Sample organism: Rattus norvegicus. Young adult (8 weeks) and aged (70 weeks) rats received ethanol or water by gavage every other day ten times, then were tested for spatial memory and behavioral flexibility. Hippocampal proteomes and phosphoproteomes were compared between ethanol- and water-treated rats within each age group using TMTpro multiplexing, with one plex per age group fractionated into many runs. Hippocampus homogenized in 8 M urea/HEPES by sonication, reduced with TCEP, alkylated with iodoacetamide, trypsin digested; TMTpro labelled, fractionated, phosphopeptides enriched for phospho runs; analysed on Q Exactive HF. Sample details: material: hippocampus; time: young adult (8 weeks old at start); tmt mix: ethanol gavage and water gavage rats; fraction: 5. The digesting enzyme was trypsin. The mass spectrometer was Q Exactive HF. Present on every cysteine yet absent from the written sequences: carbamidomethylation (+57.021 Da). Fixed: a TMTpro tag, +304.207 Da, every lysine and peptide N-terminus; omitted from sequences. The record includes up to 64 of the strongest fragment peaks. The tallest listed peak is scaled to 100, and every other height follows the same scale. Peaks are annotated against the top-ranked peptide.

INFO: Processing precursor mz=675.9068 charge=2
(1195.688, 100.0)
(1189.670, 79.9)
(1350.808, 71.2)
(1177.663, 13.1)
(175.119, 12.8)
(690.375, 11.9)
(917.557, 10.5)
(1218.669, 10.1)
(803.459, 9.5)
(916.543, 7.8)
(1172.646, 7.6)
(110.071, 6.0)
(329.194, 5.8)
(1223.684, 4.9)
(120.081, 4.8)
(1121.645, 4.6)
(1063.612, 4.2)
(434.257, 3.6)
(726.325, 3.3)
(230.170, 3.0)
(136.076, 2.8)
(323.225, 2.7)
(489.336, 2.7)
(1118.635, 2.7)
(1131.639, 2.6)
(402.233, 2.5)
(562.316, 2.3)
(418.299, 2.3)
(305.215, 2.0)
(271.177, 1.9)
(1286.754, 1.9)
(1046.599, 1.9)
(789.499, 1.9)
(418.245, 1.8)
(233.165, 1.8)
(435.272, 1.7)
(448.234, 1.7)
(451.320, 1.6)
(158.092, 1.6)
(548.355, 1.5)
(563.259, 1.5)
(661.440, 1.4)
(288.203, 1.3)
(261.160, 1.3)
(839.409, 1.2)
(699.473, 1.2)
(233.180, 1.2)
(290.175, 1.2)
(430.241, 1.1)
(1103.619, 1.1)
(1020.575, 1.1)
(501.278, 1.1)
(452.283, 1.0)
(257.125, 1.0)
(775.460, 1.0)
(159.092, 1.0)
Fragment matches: 175.119 -> y1 +R, 288.203 -> y2 +I, 435.272 -> y3 +F, 548.355 -> y4 +L, 661.440 -> y5 +L, 789.499 -> y6 +Q, 917.557 -> y7 +Q, 434.257 -> b1 +E, 562.316 -> b2 +Q, 690.375 -> b3 +Q, 803.459 -> b4 +L, 916.543 -> b5 +L, 1063.612 -> b6 +F, 158.092 -> y1-NH3, 271.177 -> y2-NH3, 418.245 -> y3-NH3, 775.460 -> a4, 1350.808 -> p, 120.081 -> Imm-F, 305.215 -> cleaved tag
Best match: EQQLLFIR
Reliability: very strong, 99%
Lower-ranked matches: none found
Modified residues: only the fixed ones
Molecular formula: C56[13C]7H104N14[15N]2O16
Mass error: -0.1 ppm
Bond coverage: 7 of 7
Organism: Rattus norvegicus
Measured neutral mass: 1349.799 Da